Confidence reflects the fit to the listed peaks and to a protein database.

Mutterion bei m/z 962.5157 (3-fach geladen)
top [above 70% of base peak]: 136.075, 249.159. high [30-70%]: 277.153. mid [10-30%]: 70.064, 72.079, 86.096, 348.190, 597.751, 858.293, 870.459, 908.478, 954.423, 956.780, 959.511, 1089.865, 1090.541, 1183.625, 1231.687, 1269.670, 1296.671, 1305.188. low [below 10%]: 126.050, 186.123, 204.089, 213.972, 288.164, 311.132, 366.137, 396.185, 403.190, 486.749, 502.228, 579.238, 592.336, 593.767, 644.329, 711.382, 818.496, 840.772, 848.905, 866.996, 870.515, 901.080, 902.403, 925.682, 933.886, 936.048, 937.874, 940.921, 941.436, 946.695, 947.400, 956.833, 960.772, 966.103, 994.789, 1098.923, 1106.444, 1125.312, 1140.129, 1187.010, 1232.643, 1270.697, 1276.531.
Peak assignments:
592.336: y(6)+
818.496: y(8)+
1231.687: y(12)+
959.511: y(18)++
1140.129: y(21)++
1183.625: y(22)++
1269.670: y(24)++
1305.188: y(25)++
870.459: y(25)+++
277.153: b(2)+
348.190: b(3)+
1232.643: b(23)++
1296.671: y(25)-NH3++
502.228: b(5)-H2O+
249.159: a(2)+
956.833: precursor-NH3+++
70.064: P immonium
86.096: L/I immonium
136.075: Y immonium
Proposed peptide: YLAGDSFTLADLHHLPNTTLLLGTSSK 90%
Mods: none
Calculated mass: 2884.4971 Da
Mass error: +9.8 ppm
Share of listed intensity explained: 53%
Cleavages seen: 9 of 26
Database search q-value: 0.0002
From protein: glutathione transferase (L484_009076, W9QLQ7)
Position in protein: 201-227
Measured neutral mass: 2884.525 Da
Residues the ladder does not order: Y1-L2, G4-D5, F7-L9, A10-L15, P16-T19, L22-G23, T24-K27

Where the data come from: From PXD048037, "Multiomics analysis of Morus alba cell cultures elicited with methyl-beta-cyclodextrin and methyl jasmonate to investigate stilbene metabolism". The biological source of the sample is Morus alba. Sample conditions: material: suspension culture cells; extract: total protein, phenol extraction, tryptic digest; time: 72 h. enzyme=trypsin. Instrument: 6550 iFunnel Q-TOF LC/MS (fragmentation by CID).